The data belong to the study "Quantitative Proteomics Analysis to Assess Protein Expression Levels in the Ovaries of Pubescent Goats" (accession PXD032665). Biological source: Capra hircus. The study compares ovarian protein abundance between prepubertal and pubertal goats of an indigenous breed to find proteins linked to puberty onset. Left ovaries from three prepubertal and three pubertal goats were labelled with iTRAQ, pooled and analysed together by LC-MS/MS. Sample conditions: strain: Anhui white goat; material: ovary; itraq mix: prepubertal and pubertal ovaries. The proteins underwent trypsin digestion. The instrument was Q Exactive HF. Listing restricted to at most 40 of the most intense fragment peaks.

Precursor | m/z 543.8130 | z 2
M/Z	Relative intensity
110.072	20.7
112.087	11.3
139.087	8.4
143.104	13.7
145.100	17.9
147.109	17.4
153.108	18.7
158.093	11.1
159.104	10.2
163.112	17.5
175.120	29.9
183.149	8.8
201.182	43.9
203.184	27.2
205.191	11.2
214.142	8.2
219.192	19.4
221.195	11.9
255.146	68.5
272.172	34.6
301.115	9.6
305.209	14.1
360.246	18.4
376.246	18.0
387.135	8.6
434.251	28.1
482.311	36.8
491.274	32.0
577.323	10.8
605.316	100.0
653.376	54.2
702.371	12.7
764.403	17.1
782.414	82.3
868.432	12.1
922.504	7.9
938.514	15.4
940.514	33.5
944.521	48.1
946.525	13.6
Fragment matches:
  605.316 b3
  255.146 y2-NH3
  653.376 y6
  482.311 y4
  272.172 y2
  491.274 b2
  175.120 y1
  434.251 b1
  702.371 b4
  112.087 imm. R-NH3
  158.093 y1-NH3
  577.323 a3
Suggested sequence: (itraq8)-EGNPLPR
ID confidence: 0.99
Next best: none
PTMs: an iTRAQ 8-plex tag on the N-terminus; Monoisotopic mass: 1085.6136 Da; Matched intensity: 44%; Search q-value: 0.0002; Measured neutral mass: 1085.611 Da; Order not fixed by the main ion series: none